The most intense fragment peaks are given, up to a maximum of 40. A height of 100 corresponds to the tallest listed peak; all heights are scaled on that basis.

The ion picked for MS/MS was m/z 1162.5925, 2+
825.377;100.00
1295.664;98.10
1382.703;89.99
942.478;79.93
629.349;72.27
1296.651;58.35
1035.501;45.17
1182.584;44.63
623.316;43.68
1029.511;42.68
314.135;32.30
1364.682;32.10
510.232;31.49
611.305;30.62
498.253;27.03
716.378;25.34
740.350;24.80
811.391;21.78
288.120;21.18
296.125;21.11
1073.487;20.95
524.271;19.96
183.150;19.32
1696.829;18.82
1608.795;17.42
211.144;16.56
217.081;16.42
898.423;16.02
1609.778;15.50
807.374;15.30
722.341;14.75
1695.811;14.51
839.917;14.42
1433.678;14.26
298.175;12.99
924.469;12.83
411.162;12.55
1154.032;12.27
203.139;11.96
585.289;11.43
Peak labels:
  203.14 y2
  629.35 y6
  716.38 y7
  942.48 y9
  1029.51 y10
  217.08 b2
  411.16 b4
  510.23 b5
  623.32 b6
  825.38 b8
  1035.50 b10
  1182.58 b11
  1295.66 b12
  1382.70 b13
  1608.80 b15
  1695.81 b16
  924.47 y9-H2O
  807.37 b8-H2O
  1364.68 b13-H2O
  183.15 internal PI-CO
  211.14 internal PI
  288.12 internal SEA
  296.13 internal SPE-H2O
  298.18 internal LSP
  314.14 internal SPE
  498.25 internal PISEA
  524.27 internal PESPI
  611.31 internal PESPIS
  1696.83 b16 13C
Peptide: SEHGVISDPIFLSPESPISEAL 0.99
Chemical formula: C104H162N24O36; Precursor error: +5.2 ppm; Intensity explained: 82%; Bond coverage: 12 of 21; Observed mass: 2323.170 Da; Order not shown by the fragments: S1-E2, H3-G4, S7-D8, P9-I10, P14-E15, P17-E20, A21-L22

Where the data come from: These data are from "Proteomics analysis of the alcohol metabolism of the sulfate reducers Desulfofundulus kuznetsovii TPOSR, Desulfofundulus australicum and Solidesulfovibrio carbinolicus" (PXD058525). The sample: organism: Desulfofundulus kuznetsovii; strain: TPOSR; material: cells; genotype: wild type; treatment: electron donor: lactate (control); dose: 20 mM; time: mid-exponential phase; setting: 55 °C. Digestion enzyme: trypsin. Acquisition: HCD on Orbitrap Exploris 480.